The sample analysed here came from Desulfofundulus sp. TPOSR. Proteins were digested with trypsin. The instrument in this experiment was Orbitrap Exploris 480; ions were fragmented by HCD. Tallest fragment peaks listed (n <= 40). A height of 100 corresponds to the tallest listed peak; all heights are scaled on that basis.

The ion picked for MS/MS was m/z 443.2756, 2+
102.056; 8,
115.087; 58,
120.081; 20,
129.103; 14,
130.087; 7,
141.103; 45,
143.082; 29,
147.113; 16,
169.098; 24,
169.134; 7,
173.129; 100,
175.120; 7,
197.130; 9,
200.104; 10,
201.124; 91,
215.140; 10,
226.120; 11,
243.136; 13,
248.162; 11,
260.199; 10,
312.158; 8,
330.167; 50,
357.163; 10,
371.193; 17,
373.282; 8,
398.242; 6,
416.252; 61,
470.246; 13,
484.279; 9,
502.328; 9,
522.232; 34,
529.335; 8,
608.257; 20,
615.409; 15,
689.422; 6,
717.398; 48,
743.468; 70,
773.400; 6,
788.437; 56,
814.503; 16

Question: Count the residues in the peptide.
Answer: Its length is 9 residues.

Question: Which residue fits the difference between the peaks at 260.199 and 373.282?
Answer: The spacing of 113.083 matches leucine or isoleucine (L/I), whose residue mass is 113.084.

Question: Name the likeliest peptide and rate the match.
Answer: AAGALEILK (0.99)

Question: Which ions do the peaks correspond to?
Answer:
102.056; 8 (E immonium),
115.087; 58 (a2),
120.081; 20 (n/a),
129.103; 14 (y1-H2O),
130.087; 7 (y1-NH3),
141.103; 45 (n/a),
143.082; 29 (b2),
147.113; 16 (y1),
169.098; 24 (n/a),
169.134; 7 (n/a),
173.129; 100 (n/a),
175.120; 7 (n/a),
197.130; 9 (n/a),
200.104; 10 (b3),
201.124; 91 (n/a),
215.140; 10 (n/a),
226.120; 11 (n/a),
243.136; 13 (n/a),
248.162; 11 (n/a),
260.199; 10 (y2),
312.158; 8 (n/a),
330.167; 50 (n/a),
357.163; 10 (n/a),
371.193; 17 (GALE internal),
373.282; 8 (y3),
398.242; 6 (n/a),
416.252; 61 (n/a),
470.246; 13 (n/a),
484.279; 9 (n/a),
502.328; 9 (y4),
522.232; 34 (n/a),
529.335; 8 (n/a),
608.257; 20 (n/a),
615.409; 15 (y5),
689.422; 6 (n/a),
717.398; 48 (n/a),
743.468; 70 (y7),
773.400; 6 (n/a),
788.437; 56 (n/a),
814.503; 16 (y8)

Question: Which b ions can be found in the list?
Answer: b2 and b3.

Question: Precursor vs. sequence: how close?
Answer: Calculated m/z: 443.2738; error: +4.0 ppm.